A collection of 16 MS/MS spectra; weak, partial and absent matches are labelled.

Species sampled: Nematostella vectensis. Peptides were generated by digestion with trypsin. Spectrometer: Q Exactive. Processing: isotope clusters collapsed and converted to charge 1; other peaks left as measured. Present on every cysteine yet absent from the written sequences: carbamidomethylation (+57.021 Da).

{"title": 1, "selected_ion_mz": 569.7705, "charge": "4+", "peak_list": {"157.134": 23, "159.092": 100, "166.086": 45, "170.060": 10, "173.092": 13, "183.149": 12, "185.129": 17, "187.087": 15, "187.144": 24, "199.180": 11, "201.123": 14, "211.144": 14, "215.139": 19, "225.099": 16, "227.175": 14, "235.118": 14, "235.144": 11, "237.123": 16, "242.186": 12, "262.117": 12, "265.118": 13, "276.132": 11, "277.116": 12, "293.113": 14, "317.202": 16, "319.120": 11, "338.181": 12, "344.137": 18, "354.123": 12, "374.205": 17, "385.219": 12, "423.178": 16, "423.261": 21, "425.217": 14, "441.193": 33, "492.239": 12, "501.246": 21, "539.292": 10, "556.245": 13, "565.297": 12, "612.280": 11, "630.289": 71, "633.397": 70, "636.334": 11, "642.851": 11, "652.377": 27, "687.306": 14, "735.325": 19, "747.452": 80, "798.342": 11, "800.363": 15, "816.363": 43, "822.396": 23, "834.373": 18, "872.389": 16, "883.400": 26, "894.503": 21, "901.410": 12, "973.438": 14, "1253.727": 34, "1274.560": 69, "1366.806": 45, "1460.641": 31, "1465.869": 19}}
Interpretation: LKTLAECWSDVTHFFPHGM [fairly confident, 90%]
Ions assigned: 159.092 [W immonium], 242.186 [b2], 338.181 [internal VTH], 344.137 [y3], 423.178 [y4-H2O], 441.193 [y4], 735.325 [y6], 872.389 [y7], 973.438 [y8], 1274.560 [y11], 1460.641 [y12]

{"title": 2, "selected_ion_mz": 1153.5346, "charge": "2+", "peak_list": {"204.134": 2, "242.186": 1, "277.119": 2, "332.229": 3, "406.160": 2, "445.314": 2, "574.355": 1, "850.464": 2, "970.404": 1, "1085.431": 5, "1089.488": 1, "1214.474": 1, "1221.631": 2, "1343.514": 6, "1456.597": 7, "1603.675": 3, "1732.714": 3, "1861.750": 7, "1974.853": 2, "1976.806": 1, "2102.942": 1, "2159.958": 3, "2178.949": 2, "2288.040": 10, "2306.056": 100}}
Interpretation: CLANN[Ammonia-loss]REEDEEIFEELKGK [doubtful, 35%]; alternatively CLAN[Ammonia-loss]NREEDEEIFEELKGK [doubtful, 35%]
Ions assigned (best match): 204.134 [y2], 332.229 [y3], 406.160 [internal FEE], 445.314 [y4], 574.355 [y5], 850.464 [y7], 970.404 [b8], 1085.431 [b9], 1214.474 [b10], 1221.631 [y10], 1343.514 [b11], 1456.597 [b12], 1603.675 [b13], 1732.714 [b14], 1861.750 [b15], 1974.853 [b16], 2102.942 [b17], 2159.958 [b18], 2306.056 [parent]

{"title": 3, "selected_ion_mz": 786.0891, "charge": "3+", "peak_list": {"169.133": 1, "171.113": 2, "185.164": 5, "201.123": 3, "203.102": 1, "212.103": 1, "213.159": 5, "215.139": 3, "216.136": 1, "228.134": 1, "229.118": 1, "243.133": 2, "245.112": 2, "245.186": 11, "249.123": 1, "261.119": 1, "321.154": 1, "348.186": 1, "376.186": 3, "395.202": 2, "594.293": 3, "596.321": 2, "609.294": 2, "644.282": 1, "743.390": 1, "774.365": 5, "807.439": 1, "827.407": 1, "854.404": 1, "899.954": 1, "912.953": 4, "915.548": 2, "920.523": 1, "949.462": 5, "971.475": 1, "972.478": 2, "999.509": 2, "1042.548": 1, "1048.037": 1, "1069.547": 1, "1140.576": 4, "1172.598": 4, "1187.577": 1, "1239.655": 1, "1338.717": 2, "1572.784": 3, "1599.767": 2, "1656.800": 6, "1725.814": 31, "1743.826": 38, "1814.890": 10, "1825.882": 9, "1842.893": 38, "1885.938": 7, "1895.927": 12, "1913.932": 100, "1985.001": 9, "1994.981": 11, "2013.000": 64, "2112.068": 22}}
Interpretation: SKDNTEVWARPLSDGSVAVVLL [fairly confident, 90%]
Ions assigned: 171.113 [internal VA], 185.164 [internal VL-CO], 201.123 [internal LS], 213.159 [internal VL], 216.136 [b2], 229.118 [internal EV], 245.186 [y2], 594.293 [b10^2], 774.365 [b7], 912.953 [b17-H2O^2], 1187.577 [b10], 1599.767 [b14], 1656.800 [b15], 1725.814 [b16-H2O], 1743.826 [b16], 1814.890 [a17], 1825.882 [b17-NH3], 1842.893 [b17], 1885.938 [a18], 1895.927 [b18-H2O], 1913.932 [b18], 1985.001 [a19], 1994.981 [b19-H2O], 2013.000 [b19], 2112.068 [b20]

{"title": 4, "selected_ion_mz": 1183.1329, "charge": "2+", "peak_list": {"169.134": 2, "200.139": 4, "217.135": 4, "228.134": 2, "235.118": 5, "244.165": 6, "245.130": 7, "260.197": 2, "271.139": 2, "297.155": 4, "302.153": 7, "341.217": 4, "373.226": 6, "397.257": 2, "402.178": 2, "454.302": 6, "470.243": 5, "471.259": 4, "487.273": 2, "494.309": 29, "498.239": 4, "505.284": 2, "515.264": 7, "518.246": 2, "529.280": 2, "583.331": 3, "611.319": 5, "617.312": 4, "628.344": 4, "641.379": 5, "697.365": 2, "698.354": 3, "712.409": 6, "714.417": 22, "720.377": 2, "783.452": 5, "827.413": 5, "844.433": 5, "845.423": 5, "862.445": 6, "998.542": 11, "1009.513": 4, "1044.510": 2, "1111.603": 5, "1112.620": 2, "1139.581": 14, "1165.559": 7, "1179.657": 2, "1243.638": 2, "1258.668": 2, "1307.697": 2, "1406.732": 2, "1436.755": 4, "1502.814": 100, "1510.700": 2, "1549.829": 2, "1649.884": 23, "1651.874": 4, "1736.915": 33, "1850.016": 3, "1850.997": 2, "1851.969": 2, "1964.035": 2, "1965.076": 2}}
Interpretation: LMGVNLSFPFFLSQAAFPHLK at M+1 [confident, 99%]
Ions assigned: 200.139 [internal NL-CO], 217.135 [a2], 228.134 [internal NL], 235.118 [internal PH], 245.130 [b2], 260.197 [y2], 271.139 [internal GVN], 302.153 [b3], 397.257 [y3], 402.178 [internal MGVN], 487.273 [a5], 494.309 [y4], 498.239 [b5-NH3], 505.284 [internal PFFL], 515.264 [b5], 611.319 [b6-NH3], 628.344 [b6], 641.379 [y5], 697.365 [b7-H2O], 698.354 [b7-NH3], 712.409 [y6], 783.452 [y7], 844.433 [b8-H2O], 845.423 [b8-NH3], 862.445 [b8], 998.542 [y9], 1502.814 [y13], 1649.884 [y14], 1736.915 [y15], 1964.035 [y17]

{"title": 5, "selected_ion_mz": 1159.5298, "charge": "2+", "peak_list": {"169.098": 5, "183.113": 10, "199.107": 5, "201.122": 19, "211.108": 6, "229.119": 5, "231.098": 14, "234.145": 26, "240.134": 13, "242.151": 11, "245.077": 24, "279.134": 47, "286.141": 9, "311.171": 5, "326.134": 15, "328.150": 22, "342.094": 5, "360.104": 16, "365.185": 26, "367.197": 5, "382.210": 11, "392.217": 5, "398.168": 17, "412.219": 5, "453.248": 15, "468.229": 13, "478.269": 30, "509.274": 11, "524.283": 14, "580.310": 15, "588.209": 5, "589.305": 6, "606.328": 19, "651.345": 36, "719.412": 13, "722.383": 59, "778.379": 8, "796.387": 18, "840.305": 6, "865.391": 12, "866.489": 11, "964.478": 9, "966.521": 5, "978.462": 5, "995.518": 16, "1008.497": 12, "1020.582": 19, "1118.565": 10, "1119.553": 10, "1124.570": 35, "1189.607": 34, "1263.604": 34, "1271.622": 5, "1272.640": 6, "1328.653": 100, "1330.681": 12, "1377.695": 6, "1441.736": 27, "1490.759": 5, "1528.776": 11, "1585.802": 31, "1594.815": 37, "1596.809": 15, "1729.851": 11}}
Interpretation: EVDEDGSGSIGFEEFLQLMSK at M+1 [confident, 99%]
Ions assigned: 201.122 [a2], 211.108 [b2-H2O], 229.119 [b2], 234.145 [y2], 326.134 [b3-H2O], 342.094 [internal DED-H2O], 360.104 [internal DED], 365.185 [y3], 478.269 [y4], 588.209 [b5], 589.305 [y5-NH3], 606.328 [y5], 719.412 [y6], 866.489 [y7], 978.462 [y18-H2O^2], 995.518 [y8], 1124.570 [y9], 1271.622 [y10], 1328.653 [y11], 1441.736 [y12], 1528.776 [y13], 1585.802 [y14], 1729.851 [y16]

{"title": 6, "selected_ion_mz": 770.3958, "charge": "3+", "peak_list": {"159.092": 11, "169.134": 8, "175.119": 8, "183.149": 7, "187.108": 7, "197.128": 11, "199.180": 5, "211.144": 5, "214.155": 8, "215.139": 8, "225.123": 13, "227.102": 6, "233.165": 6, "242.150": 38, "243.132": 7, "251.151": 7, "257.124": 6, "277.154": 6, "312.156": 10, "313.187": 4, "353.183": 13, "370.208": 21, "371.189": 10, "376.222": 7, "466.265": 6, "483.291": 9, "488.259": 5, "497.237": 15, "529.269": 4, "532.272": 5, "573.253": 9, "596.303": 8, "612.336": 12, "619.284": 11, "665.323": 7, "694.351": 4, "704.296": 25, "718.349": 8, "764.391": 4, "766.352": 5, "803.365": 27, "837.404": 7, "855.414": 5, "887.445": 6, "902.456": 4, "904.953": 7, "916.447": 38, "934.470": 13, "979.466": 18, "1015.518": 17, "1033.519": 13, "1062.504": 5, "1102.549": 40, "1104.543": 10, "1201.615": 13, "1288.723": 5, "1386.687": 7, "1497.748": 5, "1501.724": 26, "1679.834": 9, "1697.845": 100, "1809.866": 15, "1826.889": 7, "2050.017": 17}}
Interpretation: LQQLEPVDGQVSVLVMCHTR [confident, 99%]
Ions assigned: 169.134 [internal PV-CO], 175.119 [y1], 187.108 [internal VS], 197.128 [internal PV], 214.155 [a2], 215.139 [internal LE-CO], 225.123 [b2-NH3], 227.102 [internal EP], 242.150 [b2], 243.132 [internal LE], 257.124 [internal QQ], 312.156 [internal PVD], 353.183 [b3-NH3], 370.208 [b3], 466.265 [b4-NH3], 483.291 [b4], 497.237 [internal PVDGQ], 573.253 [y4], 596.303 [internal PVDGQV], 612.336 [b5], 704.296 [y5], 764.391 [parent-H2O^3], 803.365 [y6], 916.447 [y7], 1015.518 [y8], 1102.549 [y9], 1201.615 [y10], 1386.687 [y12], 1501.724 [y13], 1679.834 [y15-H2O], 1697.845 [y15], 1809.866 [y16-NH3], 1826.889 [y16], 2050.017 [y18-H2O]

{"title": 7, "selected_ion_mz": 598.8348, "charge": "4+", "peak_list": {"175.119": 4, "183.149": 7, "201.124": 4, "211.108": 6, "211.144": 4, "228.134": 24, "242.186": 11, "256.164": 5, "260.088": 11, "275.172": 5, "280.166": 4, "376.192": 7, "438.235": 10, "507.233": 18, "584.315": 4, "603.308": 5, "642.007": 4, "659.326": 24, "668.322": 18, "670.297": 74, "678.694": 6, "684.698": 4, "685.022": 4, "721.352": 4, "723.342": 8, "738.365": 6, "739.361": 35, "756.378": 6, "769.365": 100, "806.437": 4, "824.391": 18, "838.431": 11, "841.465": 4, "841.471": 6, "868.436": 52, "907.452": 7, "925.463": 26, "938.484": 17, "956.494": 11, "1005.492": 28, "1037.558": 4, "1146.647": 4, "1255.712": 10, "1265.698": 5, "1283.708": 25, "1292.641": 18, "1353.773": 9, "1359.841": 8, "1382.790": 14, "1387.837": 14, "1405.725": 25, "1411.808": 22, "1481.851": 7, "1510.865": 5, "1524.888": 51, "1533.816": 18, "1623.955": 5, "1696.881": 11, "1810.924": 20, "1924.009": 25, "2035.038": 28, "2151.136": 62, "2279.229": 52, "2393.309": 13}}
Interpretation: unassigned

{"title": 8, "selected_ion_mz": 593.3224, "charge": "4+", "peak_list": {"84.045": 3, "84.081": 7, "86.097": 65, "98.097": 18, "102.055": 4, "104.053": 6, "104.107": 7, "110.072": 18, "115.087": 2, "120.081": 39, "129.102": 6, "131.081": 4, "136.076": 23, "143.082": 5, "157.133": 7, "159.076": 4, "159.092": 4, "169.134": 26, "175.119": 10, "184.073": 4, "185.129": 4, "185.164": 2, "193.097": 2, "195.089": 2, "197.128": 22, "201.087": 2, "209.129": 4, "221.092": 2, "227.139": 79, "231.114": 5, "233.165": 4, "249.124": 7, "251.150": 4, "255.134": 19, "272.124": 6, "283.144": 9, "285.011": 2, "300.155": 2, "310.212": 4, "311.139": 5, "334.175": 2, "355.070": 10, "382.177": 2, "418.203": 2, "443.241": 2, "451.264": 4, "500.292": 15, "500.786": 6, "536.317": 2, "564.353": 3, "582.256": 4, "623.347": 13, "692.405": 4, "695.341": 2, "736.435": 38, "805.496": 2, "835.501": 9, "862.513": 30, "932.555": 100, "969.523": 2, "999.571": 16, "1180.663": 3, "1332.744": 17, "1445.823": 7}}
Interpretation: FYAAEIASAIGYLHGLQIIYR at M+1 [confident, 99%]
Ions assigned: 84.045 [E-H2O immonium], 86.097 [L/I immonium], 102.055 [E immonium], 110.072 [H immonium], 120.081 [F immonium], 136.076 [Y immonium], 175.119 [y1], 272.124 [internal AAE], 283.144 [a2], 311.139 [b2], 334.175 [internal IGY], 382.177 [b3], 451.264 [y3], 500.292 [y8^2], 564.353 [y4], 582.256 [b5], 692.405 [y5], 695.341 [b6], 805.496 [y6], 862.513 [y7], 999.571 [y8], 1332.744 [y11], 1445.823 [y12]

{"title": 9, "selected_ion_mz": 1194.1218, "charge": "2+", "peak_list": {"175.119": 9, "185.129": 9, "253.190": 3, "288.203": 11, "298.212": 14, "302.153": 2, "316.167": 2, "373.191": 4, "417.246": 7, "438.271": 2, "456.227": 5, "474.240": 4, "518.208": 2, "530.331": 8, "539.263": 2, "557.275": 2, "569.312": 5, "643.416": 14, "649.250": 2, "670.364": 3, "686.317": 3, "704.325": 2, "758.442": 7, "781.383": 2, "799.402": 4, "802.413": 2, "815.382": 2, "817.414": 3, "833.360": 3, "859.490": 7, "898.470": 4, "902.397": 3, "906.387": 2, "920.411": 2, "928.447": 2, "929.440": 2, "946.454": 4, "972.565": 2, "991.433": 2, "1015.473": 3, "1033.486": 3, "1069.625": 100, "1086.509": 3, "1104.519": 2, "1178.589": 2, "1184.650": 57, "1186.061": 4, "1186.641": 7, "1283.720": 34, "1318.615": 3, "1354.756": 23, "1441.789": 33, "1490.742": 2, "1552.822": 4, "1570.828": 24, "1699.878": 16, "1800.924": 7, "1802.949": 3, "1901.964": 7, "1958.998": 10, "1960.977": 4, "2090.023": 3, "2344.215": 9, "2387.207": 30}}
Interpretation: IAIMGTTEESAVDPLTDILELR [confident, 99%]
Ions assigned: 175.119 [y1], 185.129 [b2], 288.203 [y2], 298.212 [b3], 302.153 [internal IMG], 316.167 [internal AIM], 373.191 [internal AIMG], 417.246 [y3], 530.331 [y4], 569.312 [b6-H2O], 643.416 [y5], 670.364 [b7-H2O], 758.442 [y6], 799.402 [b8-H2O], 817.414 [b8], 859.490 [y7], 928.447 [b9-H2O], 946.454 [b9], 972.565 [y8], 1015.473 [b10-H2O], 1033.486 [b10], 1069.625 [y9], 1086.509 [b11-H2O], 1104.519 [b11], 1184.650 [y10], 1283.720 [y11], 1318.615 [b13], 1354.756 [y12], 1441.789 [y13], 1552.822 [y14-H2O], 1570.828 [y14], 1699.878 [y15], 1800.924 [y16], 1901.964 [y17], 1958.998 [y18], 2090.023 [y19]

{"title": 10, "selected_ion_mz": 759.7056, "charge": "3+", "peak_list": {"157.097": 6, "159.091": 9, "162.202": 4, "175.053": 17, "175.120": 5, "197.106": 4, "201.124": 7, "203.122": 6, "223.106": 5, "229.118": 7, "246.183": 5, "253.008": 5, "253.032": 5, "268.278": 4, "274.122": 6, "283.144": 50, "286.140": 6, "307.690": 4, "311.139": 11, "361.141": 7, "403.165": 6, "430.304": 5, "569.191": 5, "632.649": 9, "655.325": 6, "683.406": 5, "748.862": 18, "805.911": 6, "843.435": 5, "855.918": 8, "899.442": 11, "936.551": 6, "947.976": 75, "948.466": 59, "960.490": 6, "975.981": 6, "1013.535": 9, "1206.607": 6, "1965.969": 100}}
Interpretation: FYAPSTIFVDEIDSICSRR at M+1 [fairly confident, 90%]
Ions assigned: 175.120 [y1], 201.124 [internal SI], 229.118 [internal ID], 274.122 [internal IC], 283.144 [a2], 286.140 [internal PST], 311.139 [b2], 748.862 [y12^2], 899.442 [y15^2], 947.976 [y16^2], 1965.969 [y17]

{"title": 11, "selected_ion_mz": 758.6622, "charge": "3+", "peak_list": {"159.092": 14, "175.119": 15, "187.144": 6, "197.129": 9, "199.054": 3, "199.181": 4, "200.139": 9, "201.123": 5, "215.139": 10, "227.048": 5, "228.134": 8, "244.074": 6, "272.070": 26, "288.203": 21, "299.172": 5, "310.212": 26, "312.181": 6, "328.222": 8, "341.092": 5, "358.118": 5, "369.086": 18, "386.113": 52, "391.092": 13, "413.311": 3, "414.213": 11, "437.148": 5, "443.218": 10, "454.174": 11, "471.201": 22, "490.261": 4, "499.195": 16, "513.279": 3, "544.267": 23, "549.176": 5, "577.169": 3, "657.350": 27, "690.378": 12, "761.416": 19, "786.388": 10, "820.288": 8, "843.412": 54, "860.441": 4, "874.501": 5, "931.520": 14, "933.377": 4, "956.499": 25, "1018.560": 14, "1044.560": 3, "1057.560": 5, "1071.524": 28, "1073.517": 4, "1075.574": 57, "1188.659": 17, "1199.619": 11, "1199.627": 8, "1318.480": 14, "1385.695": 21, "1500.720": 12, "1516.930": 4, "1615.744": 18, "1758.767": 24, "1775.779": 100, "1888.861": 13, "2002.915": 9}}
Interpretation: CQ[Ammonia-loss]NICDDWKDLGELTMHR [tentative, 50%]; alternatively CQN[Ammonia-loss]ICDDWKDLGELTMHR [doubtful, 25%]
Ions assigned (best match): 159.092 [W immonium], 175.119 [y1], 187.144 [internal LT-CO], 197.129 [internal LT-H2O], 200.139 [internal NI-CO], 215.139 [internal LT], 228.134 [internal NI], 244.074 [a2], 272.070 [b2], 312.181 [y2], 358.118 [a3], 369.086 [b3-NH3], 386.113 [b3], 391.092 [internal CDD], 443.218 [y3], 471.201 [a4], 499.195 [b4], 544.267 [y4], 577.169 [internal CDDW], 657.350 [y5], 786.388 [y6], 843.412 [y7], 956.499 [y8], 1071.524 [y9], 1199.619 [y10], 1318.480 [b10], 1385.695 [y11], 1500.720 [y12], 1615.744 [y13], 1758.767 [y14-NH3], 1775.779 [y14], 1888.861 [y15], 2002.915 [y16]

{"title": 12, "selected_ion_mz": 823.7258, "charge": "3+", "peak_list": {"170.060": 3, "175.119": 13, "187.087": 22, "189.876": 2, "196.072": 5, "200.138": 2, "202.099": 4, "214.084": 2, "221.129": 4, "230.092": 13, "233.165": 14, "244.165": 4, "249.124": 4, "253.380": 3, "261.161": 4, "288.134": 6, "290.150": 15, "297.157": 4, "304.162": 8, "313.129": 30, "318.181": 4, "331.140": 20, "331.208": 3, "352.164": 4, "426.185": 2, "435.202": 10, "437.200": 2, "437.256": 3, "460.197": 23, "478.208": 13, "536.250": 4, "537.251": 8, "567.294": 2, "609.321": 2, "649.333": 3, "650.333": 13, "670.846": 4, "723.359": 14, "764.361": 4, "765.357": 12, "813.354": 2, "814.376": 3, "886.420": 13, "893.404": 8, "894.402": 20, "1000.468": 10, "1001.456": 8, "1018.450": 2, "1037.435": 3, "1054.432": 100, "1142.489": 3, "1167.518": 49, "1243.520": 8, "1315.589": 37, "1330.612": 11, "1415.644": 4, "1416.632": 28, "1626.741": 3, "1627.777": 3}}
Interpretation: FLGFFMVPAQGSWNYNFMGVR at M+1 [fairly confident, 95%]
Ions assigned: 175.119 [y1], 233.165 [a2], 261.161 [b2], 318.181 [b3], 331.208 [y3], 435.202 [y7-NH3^2], 609.321 [y5], 723.359 [y6], 765.357 [y13^2], 886.420 [y7], 1000.468 [y8], 1330.612 [y11], 1626.741 [y14]

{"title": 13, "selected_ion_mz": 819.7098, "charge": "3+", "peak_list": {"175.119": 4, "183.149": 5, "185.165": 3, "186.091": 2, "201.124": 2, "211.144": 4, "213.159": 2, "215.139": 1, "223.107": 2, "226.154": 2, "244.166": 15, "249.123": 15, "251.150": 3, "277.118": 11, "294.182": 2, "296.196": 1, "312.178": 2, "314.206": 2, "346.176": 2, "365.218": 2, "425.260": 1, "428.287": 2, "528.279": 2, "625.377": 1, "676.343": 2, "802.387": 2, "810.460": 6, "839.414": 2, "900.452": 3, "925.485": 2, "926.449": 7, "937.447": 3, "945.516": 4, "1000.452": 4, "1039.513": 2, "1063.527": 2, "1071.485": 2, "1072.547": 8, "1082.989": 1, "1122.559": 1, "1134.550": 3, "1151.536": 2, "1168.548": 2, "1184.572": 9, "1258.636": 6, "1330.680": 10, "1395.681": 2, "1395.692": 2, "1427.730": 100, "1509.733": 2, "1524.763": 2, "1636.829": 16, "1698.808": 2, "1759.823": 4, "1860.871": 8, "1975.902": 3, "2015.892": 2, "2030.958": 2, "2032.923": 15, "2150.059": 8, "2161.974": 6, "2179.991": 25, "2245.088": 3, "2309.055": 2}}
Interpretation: FEFGDTSYNHWFDGQSLLHR at M+1 [confident, 99%]
Ions assigned: 175.119 [y1], 249.123 [a2], 277.118 [b2], 296.196 [internal SLL-H2O], 312.178 [y2], 314.206 [internal SLL], 425.260 [y3], 625.377 [y5], 810.460 [y7], 925.485 [y8], 1072.547 [y9], 1258.636 [y10], 1395.692 [y11], 1509.733 [y12], 1759.823 [y14], 1860.871 [y15], 1975.902 [y16], 2015.892 [y17-NH3], 2032.923 [y17], 2161.974 [y18-H2O], 2179.991 [y18], 2309.055 [y19]

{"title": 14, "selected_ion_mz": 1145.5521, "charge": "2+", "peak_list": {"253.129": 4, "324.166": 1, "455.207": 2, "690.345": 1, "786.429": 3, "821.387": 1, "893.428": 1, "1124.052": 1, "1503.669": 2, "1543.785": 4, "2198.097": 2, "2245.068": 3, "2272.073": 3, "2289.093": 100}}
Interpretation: TCLQAGDREEITEPAVCALR at M+1 [tentative, 60%]
Ions assigned: 786.429 [y7], 821.387 [y14-NH3^2], 1503.669 [b13], 1543.785 [y13], 2289.093 [parent]

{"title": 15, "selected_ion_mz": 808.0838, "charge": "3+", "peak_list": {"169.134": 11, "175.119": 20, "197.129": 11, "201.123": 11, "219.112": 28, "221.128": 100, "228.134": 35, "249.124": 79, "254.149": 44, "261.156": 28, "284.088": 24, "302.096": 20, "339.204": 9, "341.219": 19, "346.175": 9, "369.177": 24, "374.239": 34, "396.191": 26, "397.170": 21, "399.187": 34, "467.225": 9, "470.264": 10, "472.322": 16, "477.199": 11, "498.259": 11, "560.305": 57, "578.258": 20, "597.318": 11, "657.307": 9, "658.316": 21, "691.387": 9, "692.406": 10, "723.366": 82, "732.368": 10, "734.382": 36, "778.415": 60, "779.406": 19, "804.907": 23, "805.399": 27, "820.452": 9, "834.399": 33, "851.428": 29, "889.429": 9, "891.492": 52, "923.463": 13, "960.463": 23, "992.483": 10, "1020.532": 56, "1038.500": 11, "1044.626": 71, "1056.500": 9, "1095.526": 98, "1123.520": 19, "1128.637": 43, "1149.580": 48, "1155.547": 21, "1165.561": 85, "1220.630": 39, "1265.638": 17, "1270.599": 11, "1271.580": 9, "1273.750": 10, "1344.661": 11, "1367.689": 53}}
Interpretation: [Carbamyl]-LAIVHCAGHYEPTLIETLWR [doubtful, 35%]
Ions assigned: 175.119 [y1], 228.134 [b2], 341.219 [b3], 779.406 [y12^2], 923.463 [y15^2], 1128.637 [y9], 1165.561 [b10]

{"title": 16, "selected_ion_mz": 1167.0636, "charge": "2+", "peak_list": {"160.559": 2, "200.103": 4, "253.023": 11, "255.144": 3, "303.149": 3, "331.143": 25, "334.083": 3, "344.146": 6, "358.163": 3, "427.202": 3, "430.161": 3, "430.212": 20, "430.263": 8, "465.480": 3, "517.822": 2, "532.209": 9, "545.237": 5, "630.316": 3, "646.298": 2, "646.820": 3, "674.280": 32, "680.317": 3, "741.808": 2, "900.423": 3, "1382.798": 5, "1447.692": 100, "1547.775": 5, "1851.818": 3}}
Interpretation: [Carbamyl]-VGMVDEIVPLGEASAAAMAAMEK [tentative, 40%]
Ions assigned: 200.103 [b2], 303.149 [a3], 331.143 [b3], 344.146 [internal VDE], 358.163 [internal DEI], 430.212 [b4], 545.237 [b5], 674.280 [b6], 680.317 [y6], 1447.692 [y15]